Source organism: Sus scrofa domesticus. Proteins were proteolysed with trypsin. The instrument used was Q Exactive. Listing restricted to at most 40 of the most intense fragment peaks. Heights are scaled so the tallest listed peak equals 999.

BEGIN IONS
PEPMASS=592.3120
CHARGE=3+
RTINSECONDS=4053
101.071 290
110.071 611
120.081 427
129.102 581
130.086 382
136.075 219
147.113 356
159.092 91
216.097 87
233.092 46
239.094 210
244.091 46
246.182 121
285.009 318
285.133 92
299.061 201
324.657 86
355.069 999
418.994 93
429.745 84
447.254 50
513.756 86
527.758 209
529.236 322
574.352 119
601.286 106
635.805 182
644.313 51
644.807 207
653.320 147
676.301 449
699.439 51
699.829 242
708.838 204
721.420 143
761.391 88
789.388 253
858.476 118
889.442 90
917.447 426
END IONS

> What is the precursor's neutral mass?
Result 1773.914 Da; calc: (m/z − 1.00728) × 3.

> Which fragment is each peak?
101.071 is immonium Q | 110.071 is immonium H | 120.081 is immonium F | 129.102 is y1-18 | 130.086 is y1-17 | 147.113 is y1 | 216.097 is int SQ | 244.091 is int QD | 246.182 is y2 | 285.133 is int HF | 429.745 is y7^2+ | 527.758 is b8^2+ | 529.236 is b4 | 574.352 is y5 | 601.286 is b9^2+ | 635.805 is b10-18^2+ | 644.807 is b10^2+ | 676.301 is b5 | 699.829 is b11-18^2+ | 708.838 is b11^2+ | 721.420 is y6 | 761.391 is a6 | 789.388 is b6 | 858.476 is y7 | 917.447 is b7

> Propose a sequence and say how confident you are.
ERQDFIQHFSQIVK [99%]

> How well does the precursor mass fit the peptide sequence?
Since the calculated m/z is 592.3127, the error works out to -1.2 ppm.